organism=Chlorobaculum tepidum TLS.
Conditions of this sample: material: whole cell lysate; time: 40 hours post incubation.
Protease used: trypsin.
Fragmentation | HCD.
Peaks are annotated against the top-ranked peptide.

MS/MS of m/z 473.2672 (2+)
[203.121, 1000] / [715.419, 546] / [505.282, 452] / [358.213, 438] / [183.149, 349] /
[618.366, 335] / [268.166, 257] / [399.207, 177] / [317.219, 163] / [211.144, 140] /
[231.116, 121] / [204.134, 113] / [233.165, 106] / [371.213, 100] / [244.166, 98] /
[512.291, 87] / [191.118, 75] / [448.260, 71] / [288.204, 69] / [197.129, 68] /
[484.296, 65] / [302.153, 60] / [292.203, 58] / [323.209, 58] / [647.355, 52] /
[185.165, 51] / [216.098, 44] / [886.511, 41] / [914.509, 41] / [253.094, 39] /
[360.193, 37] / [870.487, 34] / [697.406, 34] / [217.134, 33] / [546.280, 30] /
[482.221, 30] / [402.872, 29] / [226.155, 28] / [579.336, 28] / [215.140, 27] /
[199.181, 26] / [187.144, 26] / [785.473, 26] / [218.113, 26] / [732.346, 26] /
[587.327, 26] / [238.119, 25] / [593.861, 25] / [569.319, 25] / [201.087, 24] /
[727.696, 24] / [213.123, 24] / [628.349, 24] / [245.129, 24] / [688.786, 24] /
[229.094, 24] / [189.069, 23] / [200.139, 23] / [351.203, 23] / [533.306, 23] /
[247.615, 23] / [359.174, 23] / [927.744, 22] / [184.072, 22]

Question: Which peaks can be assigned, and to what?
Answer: 183.15 = internal-PL-CO; 189.07 = internal-GM; 197.13 = internal-VP; 203.12 = a2; 204.13 = y2; 211.14 = internal-PL; 231.12 = b2; 268.17 = internal-PLG; 302.15 = internal-LGM; 317.22 = y3; 358.21 = y7++; 359.17 = internal-GMLG; 399.21 = internal-PLGM; 448.26 = y4; 505.28 = y5; 512.29 = internal-PLGML; 618.37 = y6; 715.42 = y7

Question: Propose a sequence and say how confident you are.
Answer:
- MVPLGMLGK (confidence 0.99)

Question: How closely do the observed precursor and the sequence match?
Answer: Theory gives m/z 473.2666; the error is then +1.2 ppm.

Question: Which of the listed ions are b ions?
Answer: b2.